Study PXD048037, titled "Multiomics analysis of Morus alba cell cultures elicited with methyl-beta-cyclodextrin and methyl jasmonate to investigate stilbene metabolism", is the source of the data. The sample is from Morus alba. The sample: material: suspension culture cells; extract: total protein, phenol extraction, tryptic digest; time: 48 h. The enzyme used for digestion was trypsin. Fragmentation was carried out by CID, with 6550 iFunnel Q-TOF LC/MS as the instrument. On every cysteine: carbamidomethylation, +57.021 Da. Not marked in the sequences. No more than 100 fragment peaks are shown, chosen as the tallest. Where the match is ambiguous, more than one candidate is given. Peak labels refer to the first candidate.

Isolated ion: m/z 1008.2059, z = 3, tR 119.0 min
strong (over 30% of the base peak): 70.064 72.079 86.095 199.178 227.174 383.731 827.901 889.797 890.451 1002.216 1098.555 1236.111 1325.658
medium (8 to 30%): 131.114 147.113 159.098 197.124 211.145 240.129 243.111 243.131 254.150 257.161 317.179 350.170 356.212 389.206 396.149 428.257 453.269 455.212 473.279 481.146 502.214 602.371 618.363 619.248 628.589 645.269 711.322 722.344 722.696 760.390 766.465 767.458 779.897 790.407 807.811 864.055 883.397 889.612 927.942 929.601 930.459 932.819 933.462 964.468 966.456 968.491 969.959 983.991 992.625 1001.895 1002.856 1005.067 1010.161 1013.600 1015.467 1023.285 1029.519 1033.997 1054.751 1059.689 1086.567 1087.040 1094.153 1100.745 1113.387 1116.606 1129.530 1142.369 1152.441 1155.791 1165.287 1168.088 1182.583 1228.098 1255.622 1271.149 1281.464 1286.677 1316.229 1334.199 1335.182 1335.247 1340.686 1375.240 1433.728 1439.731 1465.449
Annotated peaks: nothing assigned
Putative IDs: not identified